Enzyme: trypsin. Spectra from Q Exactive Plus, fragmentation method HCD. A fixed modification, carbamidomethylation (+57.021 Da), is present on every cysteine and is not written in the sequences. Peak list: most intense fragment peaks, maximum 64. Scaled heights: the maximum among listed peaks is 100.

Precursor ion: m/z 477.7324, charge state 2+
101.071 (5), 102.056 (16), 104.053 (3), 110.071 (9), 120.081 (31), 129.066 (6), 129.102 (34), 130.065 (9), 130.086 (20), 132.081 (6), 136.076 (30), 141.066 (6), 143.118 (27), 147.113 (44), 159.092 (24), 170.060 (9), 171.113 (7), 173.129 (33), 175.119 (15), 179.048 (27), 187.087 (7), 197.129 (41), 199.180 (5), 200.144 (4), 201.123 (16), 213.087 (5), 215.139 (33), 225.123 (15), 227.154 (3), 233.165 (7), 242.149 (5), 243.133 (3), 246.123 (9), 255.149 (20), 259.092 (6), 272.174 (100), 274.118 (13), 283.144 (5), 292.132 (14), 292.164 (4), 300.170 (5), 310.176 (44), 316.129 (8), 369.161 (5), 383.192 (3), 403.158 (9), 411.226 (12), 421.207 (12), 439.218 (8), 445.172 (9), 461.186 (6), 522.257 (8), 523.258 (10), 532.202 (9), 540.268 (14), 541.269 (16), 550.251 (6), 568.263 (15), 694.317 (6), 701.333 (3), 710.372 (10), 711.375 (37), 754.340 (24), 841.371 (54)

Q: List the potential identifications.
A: ISWEEYK (confidence 0.99)

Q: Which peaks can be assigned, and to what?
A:
841.37 y6
147.11 y1
310.18 y2
129.10 y1-H2O
173.13 a2
136.08 Y immonium
159.09 W immonium
754.34 y5
130.09 y1-NH3
102.06 E immonium
201.12 b2
568.26 y4
421.21 y3-H2O
532.20 internal SWEE
403.16 internal SWE
445.17 internal WEE
439.22 y3
550.25 y4-H2O
369.16 y5-NH3 2+
292.16 y2-H2O

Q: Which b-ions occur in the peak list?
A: b2.

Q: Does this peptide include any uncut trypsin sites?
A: No missed sites.

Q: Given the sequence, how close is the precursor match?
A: With a calculated m/z of 477.7320, the error comes to +0.8 ppm.

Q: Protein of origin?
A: Reticulocalbin-1 (RCN1, Q15293), residues 135 to 141.